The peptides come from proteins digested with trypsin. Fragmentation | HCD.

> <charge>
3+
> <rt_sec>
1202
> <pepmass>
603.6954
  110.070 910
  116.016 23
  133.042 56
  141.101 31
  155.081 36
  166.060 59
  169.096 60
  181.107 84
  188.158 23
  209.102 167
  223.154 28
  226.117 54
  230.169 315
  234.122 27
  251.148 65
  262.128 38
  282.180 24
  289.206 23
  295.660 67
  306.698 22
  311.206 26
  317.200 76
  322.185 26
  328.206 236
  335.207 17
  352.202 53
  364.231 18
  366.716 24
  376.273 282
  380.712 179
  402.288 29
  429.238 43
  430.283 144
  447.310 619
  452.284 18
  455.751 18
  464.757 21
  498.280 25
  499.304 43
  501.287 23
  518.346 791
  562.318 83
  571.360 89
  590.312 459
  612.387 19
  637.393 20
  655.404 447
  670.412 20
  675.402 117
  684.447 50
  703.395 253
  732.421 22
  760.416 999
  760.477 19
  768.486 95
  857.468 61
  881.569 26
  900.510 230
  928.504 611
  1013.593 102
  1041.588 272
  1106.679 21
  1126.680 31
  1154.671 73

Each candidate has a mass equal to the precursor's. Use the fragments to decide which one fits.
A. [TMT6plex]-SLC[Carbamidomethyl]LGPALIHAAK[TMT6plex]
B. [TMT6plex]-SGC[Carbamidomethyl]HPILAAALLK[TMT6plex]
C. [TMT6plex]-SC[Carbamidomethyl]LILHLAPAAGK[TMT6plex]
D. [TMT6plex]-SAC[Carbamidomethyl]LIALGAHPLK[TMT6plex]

A, i.e. [TMT6plex]-SLC[Carbamidomethyl]LGPALIHAAK[TMT6plex]. Ion matches (b and y): 17 for A, 2 for B, 5 for C and 2 for D.

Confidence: 0.99
Ion assignments:
H immonium	110.07
C(cam) immonium	133.04
internal PA-CO	141.10
internal GP	155.08
internal PA	169.10
internal HA-CO	181.11
internal HA	209.10
internal IH-CO	223.15
internal GPA	226.12
cleaved tag	230.17
internal IH	251.15
internal PAL	282.18
a1	289.21
b1	317.20
internal IHA	322.19
y4^2	328.21
internal LIH	364.23
y1	376.27
a2	402.29
b2	430.28
y2	447.31
y3	518.35
a3	562.32
b3	590.31
y4-H2O	637.39
y4	655.40
a4	675.40
b4	703.40
a5	732.42
b5	760.42
y5	768.49
b6	857.47
y6	881.57
a7	900.51
b7	928.50
a8	1013.59
b8	1041.59
y9	1106.68
a9	1126.68
b9	1154.67